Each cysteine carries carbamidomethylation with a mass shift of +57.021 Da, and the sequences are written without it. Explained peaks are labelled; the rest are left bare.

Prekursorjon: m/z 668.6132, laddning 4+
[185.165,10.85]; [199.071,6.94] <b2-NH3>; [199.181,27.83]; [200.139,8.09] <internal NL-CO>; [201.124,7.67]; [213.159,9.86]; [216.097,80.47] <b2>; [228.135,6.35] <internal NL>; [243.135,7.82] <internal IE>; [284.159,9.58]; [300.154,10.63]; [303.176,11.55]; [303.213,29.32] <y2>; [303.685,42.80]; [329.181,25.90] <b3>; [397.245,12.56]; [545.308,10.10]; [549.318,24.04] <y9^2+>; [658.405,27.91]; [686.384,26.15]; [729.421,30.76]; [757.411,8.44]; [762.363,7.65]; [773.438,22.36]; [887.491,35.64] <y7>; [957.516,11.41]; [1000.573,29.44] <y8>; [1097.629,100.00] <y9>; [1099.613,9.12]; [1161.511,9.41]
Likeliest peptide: TNLIEELKNLDQYPLNDLLEKR
Confidence in the match: probable
Cleavages seen: 6 of 21; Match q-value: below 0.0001; Source protein: Acetyl-coenzyme A carboxylase carboxyl transferase subunit alpha (accA, A0AAX1K2C5); Measured neutral mass: 2670.424 Da; Order taken from the database: T1-N2, I4-Y13, N16-E20, K21-R22

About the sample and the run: The sample under study is from Streptococcus mutans serotype C. Conditions of this sample: material: cytoplasmic membrane; medium: Terleckyj defined medium; genotype: wild type. enzyme=trypsin. MS used: Q Exactive HF.